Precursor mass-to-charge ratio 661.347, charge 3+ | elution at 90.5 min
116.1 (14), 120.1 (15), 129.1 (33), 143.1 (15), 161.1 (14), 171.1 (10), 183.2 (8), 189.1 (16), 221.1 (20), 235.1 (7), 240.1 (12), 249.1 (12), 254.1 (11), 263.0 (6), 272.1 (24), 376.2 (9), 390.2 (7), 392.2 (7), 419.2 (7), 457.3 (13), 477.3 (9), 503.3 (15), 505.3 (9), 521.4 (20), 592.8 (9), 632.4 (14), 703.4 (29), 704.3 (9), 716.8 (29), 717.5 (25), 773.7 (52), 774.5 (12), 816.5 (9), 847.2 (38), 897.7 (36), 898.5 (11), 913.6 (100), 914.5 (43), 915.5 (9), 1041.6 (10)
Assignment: STTFLDFEKPIAELQSR
Confidence in the match: near certain, 99%
Formula: C89H140N22O29
Calculated mass: 1981.0157 Da
Intensity explained: 68%
Bonds covered: 11 of 16
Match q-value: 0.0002
Stretches of unproven order: S1-T2, D6-E8, Q15-R17
Ion assignments:
116.1 14 ?
120.1 15 imm(F)
129.1 33 ?
143.1 15 ?
161.1 14 a(2)+
171.1 10 b(2)-H2O+
183.2 8 ?
189.1 16 b(2)+
221.1 20 ?
235.1 7 ?
240.1 12 ?
249.1 12 ?
254.1 11 ?
263.0 6 ?
272.1 24 b(3)-H2O+
376.2 9 ?
390.2 7 y(3)+
392.2 7 ?
419.2 7 b(4)-H2O+
457.3 13 y(8)++
477.3 9 ?
503.3 15 y(4)+
505.3 9 ?
521.4 20 y(9)++
592.8 9 ?
632.4 14 y(5)+
703.4 29 y(6)+
704.3 9 y(6)+ isotope
716.8 29 y(12)++
717.5 25 ?
773.7 52 y(13)++
774.5 12 ?
816.5 9 y(7)+
847.2 38 y(14)++
897.7 36 y(15)++
898.5 11 ?
913.6 100 y(8)+
914.5 43 y(8)+ isotope
915.5 9 ?
1041.6 10 y(9)+

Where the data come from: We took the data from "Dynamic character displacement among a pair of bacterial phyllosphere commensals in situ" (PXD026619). The study's record names Rhizobium sp. Leaf68 and Sphingomonas sp. Leaf257. The digesting enzyme was trypsin. The peptide ions were fragmented by HCD; the mass spectrometer was Orbitrap Fusion. Fragment tolerance: 0.5 m/z.